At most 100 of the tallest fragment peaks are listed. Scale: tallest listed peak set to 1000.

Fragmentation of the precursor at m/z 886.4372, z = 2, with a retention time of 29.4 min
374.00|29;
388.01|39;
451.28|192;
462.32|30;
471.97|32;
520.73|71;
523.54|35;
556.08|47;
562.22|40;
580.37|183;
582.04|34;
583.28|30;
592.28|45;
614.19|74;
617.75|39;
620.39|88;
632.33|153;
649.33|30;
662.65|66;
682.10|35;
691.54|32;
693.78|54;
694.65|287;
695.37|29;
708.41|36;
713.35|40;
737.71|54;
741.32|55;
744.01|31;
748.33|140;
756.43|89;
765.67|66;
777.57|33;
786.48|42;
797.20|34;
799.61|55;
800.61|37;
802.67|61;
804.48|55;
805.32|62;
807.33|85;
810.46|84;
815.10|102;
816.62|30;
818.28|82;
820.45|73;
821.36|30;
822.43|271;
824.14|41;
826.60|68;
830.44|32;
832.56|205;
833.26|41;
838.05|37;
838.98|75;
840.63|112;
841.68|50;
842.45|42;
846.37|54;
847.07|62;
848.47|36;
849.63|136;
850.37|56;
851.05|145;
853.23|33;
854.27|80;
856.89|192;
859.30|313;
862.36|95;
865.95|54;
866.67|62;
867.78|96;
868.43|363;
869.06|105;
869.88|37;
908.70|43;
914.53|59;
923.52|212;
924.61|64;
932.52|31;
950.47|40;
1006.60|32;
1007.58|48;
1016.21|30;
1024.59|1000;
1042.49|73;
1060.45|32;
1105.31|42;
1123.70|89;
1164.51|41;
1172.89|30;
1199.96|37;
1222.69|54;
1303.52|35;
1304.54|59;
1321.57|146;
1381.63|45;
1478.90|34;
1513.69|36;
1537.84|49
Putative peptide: QDFEEVTTQNEK(+304.21)
Assignment confidence: almost certain
Mods: a TMTpro tag on K12 | Mass error: +0.1 ppm | Cleavages seen: 7 of 11 | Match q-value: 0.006 | Taxon: Homo sapiens | Order not fixed by the main ion series: Q1-F3, Q9-N10
Peak assignments:
y1	451.28
y2	580.37
b5-NH3	632.33
b5	649.33
b6	748.33
y4-H2O	804.48
y4	822.43
y5	923.52
y5 iso1	924.61
b8	950.47
y6-H2O	1006.60
y6-NH3	1007.58
y6	1024.59
b9-H2O	1060.45
y7	1123.70
a10	1164.51
b11-H2O	1303.52
b11-NH3	1304.54
b11	1321.57
y9	1381.63

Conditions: organism=Homo sapiens. HEK293T lysate mixed with EGTA, CaCl2, MgCl2 or both, heated 42-62 °C, soluble fraction collected; reduced, alkylated, SP3 cleanup, LysC/trypsin digestion, TMTpro labelling, fractionation; Orbitrap Eclipse LC-MS/MS. Sample details: strain: HEK293T; material: cell lysate, soluble fraction after heating; treatment: thermal gradient 42-62 °C (PISA); fraction: 2. Cleavage enzyme: trypsin. Fragment spectra were generated by CID and measured on Orbitrap Eclipse. Fragment tolerance: 0.5 m/z.